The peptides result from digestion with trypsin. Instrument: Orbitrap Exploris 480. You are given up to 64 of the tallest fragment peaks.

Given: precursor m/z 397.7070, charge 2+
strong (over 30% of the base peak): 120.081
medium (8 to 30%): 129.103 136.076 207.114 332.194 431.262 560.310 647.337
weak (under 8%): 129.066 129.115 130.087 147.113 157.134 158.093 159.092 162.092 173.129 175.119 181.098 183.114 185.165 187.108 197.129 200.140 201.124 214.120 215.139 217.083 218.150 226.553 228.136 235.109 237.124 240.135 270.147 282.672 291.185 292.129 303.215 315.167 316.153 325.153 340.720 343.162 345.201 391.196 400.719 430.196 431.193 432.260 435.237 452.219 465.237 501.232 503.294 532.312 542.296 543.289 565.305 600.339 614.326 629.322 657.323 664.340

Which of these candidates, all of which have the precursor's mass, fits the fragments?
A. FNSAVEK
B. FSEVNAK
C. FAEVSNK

Answer: B (FSEVNAK). Matched b and y ions per candidate: 2 for A, 7 for B and 2 for C.

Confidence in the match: almost certain
Annotated peaks: 147.113 [y1], 218.150 [y2], 332.194 [y3], 431.262 [y4], 560.310 [y5], 647.337 [y6], 235.109 [b2], 129.103 [y1-H2O], 130.087 [y1-NH3], 200.140 [y2-H2O], 201.124 [y2-NH3], 315.167 [y3-NH3], 542.296 [y5-H2O], 629.322 [y6-H2O], 207.114 [a2], 214.120 [VN internal], 217.083 [SE internal], 316.153 [SEV internal], 325.153 [EVN-H2O internal], 343.162 [EVN internal], 430.196 [SEVN internal], 120.081 [imm. F]